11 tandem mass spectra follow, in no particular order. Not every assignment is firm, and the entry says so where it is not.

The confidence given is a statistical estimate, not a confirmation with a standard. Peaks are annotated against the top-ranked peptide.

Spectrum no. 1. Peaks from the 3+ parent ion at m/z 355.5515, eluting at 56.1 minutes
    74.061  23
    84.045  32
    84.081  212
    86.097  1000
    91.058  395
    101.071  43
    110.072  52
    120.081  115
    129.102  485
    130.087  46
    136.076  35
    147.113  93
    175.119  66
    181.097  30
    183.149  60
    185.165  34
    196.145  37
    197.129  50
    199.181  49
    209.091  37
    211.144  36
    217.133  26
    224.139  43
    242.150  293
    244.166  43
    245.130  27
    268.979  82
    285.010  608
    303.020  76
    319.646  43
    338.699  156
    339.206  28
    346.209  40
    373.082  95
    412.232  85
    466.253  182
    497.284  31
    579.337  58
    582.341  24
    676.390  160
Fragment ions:
y1 +R 175.12
y3 +PH[Carbamidomethyl] 466.25
y4 +L 579.34
y5 +P 676.39
y5^2+ 338.70
y6^2+ +F 412.23
Imm-K-NH3 84.08
Imm-L/I 86.10
Imm-H 110.07
Imm-F 120.08
Rank 1: IKFPLPH[Carbamidomethyl]R
Match confidence: 0.75

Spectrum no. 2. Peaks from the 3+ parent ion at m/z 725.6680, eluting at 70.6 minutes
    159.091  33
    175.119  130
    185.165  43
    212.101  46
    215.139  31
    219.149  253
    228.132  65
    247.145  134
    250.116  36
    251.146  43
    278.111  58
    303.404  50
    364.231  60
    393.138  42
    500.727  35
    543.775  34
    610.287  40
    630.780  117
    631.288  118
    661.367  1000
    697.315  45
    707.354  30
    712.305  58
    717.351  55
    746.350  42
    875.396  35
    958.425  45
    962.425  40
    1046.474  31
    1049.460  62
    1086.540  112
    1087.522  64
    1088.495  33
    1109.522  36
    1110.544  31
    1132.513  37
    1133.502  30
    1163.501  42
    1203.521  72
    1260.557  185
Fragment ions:
y1 +R 175.12
y5 746.35
y6 +E 875.40
y7 +S 962.43
y8 +S 1049.46
y9 +N 1163.50
y10 +P 1260.56
y10^2+ 630.78
y11^2+ +Y 712.31
b2 +FV 247.15
a2 219.15
int. NYD 393.14
Rank 1: FVINYDYPNSSEDYVH[Carbamidomethyl]R
Match confidence: 0.60
Next best: FVINYDYPNSSED[Carbamidomethyl]YVHR, 0.15

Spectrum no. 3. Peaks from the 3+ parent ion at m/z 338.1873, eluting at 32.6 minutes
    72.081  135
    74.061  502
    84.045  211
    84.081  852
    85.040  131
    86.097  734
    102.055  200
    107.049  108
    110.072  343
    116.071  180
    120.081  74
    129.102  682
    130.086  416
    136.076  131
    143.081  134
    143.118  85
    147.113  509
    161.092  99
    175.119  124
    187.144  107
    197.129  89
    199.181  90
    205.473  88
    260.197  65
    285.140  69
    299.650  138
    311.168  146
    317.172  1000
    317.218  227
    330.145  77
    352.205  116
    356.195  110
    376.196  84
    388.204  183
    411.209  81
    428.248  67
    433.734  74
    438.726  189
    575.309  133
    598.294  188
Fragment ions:
y1 +K 147.11
y1^2+ 74.06
y2 +L 260.20
y3 +G 317.22
y4 +Q[Ammonia-loss] 428.25
y6^2+ +PW 356.20
y1-H2O 129.10
y1-NH3 130.09
a2 161.09
Imm-K-NH3 84.08
Imm-L/I 86.10
Rank 1: TSLPWQ[Ammonia-loss]GLK
Match confidence: 0.70

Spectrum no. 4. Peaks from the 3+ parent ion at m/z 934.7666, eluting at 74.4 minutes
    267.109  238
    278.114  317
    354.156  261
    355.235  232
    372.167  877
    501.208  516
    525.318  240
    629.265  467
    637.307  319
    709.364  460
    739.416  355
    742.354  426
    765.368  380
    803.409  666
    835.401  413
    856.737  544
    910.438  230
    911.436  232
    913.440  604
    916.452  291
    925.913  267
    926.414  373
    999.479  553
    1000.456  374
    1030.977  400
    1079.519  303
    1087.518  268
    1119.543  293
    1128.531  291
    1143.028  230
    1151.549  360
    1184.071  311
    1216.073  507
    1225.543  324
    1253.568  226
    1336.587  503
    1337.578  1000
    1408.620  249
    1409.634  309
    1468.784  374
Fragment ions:
y7 803.41
y9 +FE 1079.52
y18^2+ 1030.98
y19^2+ +L 1087.52
y20^2+ +Q 1151.55
y21^2+ +E 1216.07
y22^3+ +H 856.74
b3 +AYH 372.17
b4 +E 501.21
b5 +Q 629.27
b6 +L 742.35
b17^2+ 1000.46
y7-CH4SO 739.42
y20-CH4SO^2+ 1119.54
y20-NH3^2+ 1143.03
y21-CH4SO^2+ 1184.07
b3-H2O 354.16
p-CH4SO^3+ 913.44
Rank 1: AYHEQLTVAEITNAC[Carbamidomethyl]FEPANQM[Oxidation]VK with a sodium ion in place of a proton (+21.982 Da); the site is not settled
Match confidence: 0.40

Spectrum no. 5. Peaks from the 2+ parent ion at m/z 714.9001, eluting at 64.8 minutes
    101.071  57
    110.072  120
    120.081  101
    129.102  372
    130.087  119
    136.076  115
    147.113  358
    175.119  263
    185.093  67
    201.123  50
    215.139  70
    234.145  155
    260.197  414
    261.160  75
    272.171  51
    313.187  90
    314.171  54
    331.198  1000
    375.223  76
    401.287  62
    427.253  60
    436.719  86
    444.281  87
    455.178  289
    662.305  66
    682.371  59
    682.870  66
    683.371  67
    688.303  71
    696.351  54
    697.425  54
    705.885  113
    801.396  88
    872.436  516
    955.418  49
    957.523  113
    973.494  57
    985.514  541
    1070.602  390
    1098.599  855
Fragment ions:
y1 +K 147.11
y2 +S 234.15
y3 +P 331.20
y4 +I 444.28
b5 688.30
b6 +I 801.40
b7 +A 872.44
b7^2+ 436.72
b8 +I 985.51
b9 +I 1098.60
y1-H2O 129.10
y1-NH3 130.09
y3-H2O 313.19
y3-NH3 314.17
y4-NH3 427.25
a8 957.52
a9 1070.60
int. PS 185.09
Rank 1: R[Methyl]VC[Carbamidomethyl]EEIAIIPSK
Match confidence: 0.45
Next best: RVC[Carbamidomethyl]EE[Methyl]IAIIPSK, 0.20; RVC[Carbamidomethyl]E[Methyl]EIAIIPSK, 0.20
Source protein: Small ribosomal subunit protein eS17 (RPS17, P08708)

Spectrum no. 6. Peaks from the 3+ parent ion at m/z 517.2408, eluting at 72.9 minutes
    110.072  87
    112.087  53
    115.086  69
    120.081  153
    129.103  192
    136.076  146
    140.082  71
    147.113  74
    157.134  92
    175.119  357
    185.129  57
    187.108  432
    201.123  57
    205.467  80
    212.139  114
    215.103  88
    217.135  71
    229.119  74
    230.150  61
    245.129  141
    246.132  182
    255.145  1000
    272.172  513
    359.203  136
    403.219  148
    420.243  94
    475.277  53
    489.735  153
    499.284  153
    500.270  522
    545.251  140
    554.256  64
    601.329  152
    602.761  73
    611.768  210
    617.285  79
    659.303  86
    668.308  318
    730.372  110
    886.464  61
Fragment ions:
y1 +R 175.12
y3 +PS 359.20
y5 +EE 617.29
y6 +I 730.37
y9^2+ +E[Cation:Ca]PI 554.26
y10^2+ +D 611.77
y11^2+ +I 668.31
b2 +DV 215.10
y9-H2O^2+ 545.25
y10-H2O^2+ 602.76
y11-H2O^2+ 659.30
a2 187.11
Imm-R-NH3 112.09
Rank 1: DVIDEPIIEEPSR and a calcium ion in place of two protons (+37.947 Da), position not fixed by the fragments
Match confidence: 0.90
Source protein: Double-strand-break repair protein rad21 homolog (RAD21, O60216)

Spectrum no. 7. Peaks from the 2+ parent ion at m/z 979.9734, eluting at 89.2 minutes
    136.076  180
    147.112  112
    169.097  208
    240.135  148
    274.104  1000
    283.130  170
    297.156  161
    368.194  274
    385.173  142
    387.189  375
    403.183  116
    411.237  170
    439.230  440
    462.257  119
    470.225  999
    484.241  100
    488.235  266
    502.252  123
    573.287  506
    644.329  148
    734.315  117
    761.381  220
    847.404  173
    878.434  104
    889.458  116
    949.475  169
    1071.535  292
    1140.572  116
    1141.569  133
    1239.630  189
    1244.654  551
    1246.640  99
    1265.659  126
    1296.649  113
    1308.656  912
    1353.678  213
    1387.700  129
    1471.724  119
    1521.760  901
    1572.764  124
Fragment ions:
y1 +K 147.11
y4 +SID 462.26
y10 1140.57
y12 +PA 1308.66
y13 +Y 1471.72
y14 +T 1572.76
b2 +[Carbamidomethyl]-TD 274.10
b3 +I 387.19
b4 +T 488.24
y12-CH4SO 1244.65
b4-H2O 470.23
int. PA 169.10
Imm-Y 136.08
y10 iso1 1141.57
Rank 1: [Carbamidomethyl]-TDITYPAGFM[Oxidation]DVISIDK
Match confidence: 0.35

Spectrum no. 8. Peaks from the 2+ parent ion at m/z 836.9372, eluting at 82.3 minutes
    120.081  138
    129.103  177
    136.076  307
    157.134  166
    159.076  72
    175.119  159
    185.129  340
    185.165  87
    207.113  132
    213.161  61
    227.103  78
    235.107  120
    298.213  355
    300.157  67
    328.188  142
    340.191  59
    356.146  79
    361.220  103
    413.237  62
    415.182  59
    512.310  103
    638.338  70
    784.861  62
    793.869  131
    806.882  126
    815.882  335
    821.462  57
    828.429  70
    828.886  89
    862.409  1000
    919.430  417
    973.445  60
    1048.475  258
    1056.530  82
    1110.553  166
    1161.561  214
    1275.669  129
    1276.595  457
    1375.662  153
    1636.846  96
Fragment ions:
y1 +R 175.12
y3 +SV 361.22
y8 862.41
y9 +E[Carbamidomethyl] 1048.48
y10 +L 1161.56
y11 +D 1276.60
y12 +V 1375.66
b2 +AI 185.13
b3 +L 298.21
b5 +VD 512.31
a2 157.13
int. GT 159.08
int. LV-CO 185.17
int. LV 213.16
int. LE[Carbamidomethyl] 300.16
int. LVD 328.19
int. DLE[Carbamidomethyl] 415.18
Rank 1: AILVDLE[Carbamidomethyl]PGTMDSVR
Match confidence: 0.45
Next best: AILVDLEPGTMD[Carbamidomethyl]SVR, 0.20; AILVDLEPGTM[Carbamidomethyl]DSVR, 0.10

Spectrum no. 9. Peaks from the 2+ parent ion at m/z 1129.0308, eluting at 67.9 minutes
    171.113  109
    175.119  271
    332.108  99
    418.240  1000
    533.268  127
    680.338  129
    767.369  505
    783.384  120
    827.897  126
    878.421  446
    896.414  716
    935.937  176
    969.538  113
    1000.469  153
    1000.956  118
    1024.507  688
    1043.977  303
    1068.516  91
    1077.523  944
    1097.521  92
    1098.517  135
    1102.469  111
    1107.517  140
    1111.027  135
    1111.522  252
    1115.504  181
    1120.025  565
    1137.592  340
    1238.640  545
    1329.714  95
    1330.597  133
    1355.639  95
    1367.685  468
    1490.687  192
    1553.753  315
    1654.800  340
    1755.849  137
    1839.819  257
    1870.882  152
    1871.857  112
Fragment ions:
y1 +R 175.12
y4 +GSV 418.24
y5 +D 533.27
y6 +F 680.34
y7 +S 767.37
y8 +E 896.41
y9 +K 1024.51
y10 +L 1137.59
y11 +T 1238.64
y12 +E 1367.69
y13 +E[Carbamidomethyl] 1553.75
y14 +T 1654.80
y14^2+ 827.90
y15 +T 1755.85
y15^2+ 878.42
y16 +D 1870.88
y16^2+ 935.94
y17^2+ +E 1000.47
y18^2+ +S 1043.98
b2 +GL 171.11
b13 1490.69
b16 +SFD 1839.82
p-H2O^2+ 1120.03
int. SED 332.11
Rank 1: GLSEDTTE[Carbamidomethyl]ETLKESFDGSVR
Match confidence: 0.90
Source protein: Nucleolin (NCL, P19338)

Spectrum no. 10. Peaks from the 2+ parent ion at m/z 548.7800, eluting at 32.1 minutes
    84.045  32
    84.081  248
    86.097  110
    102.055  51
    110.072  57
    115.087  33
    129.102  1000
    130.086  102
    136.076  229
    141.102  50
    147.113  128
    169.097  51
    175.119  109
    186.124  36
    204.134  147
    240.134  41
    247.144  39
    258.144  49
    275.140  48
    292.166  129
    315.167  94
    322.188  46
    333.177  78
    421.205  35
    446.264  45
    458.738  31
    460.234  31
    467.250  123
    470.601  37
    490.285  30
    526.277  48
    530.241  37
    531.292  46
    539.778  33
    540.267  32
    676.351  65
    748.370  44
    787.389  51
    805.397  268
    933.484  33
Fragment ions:
y1 +K 147.11
y2 +E[Carbamidomethyl] 333.18
y3 +I 446.26
y5 +ET 676.35
y6 +E 805.40
y7 +K 933.48
y7^2+ 467.25
b2 +YK 292.17
b3 +E 421.21
y1-H2O 129.10
y1-NH3 130.09
y2-H2O 315.17
y6-H2O 787.39
y7-NH3^2+ 458.74
b2-NH3 275.14
p-H2O^2+ 539.78
p-NH3^2+ 540.27
int. KE-H2O 240.13
int. KE 258.14
Imm-E-H2O 84.05
Imm-K-NH3 84.08
Imm-L/I 86.10
Imm-E 102.06
Imm-Y 136.08
Rank 1: YKEETIE[Carbamidomethyl]K
Match confidence: 0.70

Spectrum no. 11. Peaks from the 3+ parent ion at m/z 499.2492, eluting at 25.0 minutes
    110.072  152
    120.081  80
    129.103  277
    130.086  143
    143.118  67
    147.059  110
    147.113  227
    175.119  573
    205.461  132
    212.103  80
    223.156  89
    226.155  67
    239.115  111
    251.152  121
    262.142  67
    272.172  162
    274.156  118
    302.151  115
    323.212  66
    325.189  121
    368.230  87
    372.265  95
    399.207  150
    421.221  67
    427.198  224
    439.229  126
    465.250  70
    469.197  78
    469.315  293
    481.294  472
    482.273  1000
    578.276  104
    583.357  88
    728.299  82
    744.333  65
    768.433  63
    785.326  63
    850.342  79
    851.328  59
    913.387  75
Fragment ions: none made
Rank 1: unidentified

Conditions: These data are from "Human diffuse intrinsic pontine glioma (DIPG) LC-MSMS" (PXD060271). The origin of the sample is Homo sapiens. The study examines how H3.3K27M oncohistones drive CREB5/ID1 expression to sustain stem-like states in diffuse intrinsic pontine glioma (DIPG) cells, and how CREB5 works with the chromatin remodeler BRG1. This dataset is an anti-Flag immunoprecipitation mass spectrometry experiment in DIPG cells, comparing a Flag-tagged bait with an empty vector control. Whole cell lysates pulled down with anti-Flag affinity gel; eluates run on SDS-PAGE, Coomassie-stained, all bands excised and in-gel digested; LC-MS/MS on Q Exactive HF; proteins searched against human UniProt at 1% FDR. Digestion protease: trypsin. Instrument and fragmentation method: Q Exactive HF, HCD.